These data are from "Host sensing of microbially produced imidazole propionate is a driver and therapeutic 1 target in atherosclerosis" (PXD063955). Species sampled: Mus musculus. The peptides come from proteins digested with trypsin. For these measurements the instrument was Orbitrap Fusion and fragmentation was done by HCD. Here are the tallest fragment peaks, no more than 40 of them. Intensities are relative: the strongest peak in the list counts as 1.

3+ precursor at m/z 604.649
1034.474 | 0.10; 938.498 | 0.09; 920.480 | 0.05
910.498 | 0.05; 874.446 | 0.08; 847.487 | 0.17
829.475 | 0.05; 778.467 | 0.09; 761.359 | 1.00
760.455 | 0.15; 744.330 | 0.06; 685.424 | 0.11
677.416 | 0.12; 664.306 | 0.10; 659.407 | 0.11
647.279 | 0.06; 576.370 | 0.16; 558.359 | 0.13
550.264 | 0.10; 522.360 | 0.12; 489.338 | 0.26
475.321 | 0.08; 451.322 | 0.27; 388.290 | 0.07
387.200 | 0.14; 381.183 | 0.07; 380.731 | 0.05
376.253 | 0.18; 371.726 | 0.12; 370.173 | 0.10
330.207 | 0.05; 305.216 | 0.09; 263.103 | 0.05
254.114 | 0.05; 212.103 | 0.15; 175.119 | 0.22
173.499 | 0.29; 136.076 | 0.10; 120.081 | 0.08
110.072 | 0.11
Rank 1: [TMTpro]-AISTTC[Carbamidomethyl]IPNYPDR
Certainty: near certain, 99%
Modified residues: a TMTpro tag on the N-terminus and carbamidomethylation on C6; Chemical formula: C72[13C]7H127N19[15N]2O25S; Matched intensity: 69%; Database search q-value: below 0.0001; From protein: Phosducin-like protein 3 (Pdcl3, Q8BVF2); Residues: 150-162; Organism: Mus musculus; Measured neutral mass: 1810.925 Da; Order not shown by the fragments: P11-D12
Matched peaks:
y6: 761.359
b2: 489.338
y1: 175.119
b1: 376.253
b3: 576.370
b5-H2O: 760.455
int. PN: 212.103
y3: 387.200
b3-H2O: 558.359
b4: 677.416
b4-H2O: 659.407
y5: 664.306
y8: 1034.474
y3-NH3: 370.173
immonium Y: 136.076
y4: 550.264
cleaved tag: 305.216
b6: 938.498
b5: 778.467
y7: 874.446
y6 2+: 381.183
y5-NH3: 647.279
y6-NH3: 744.330
a6: 910.498
b6-H2O: 920.480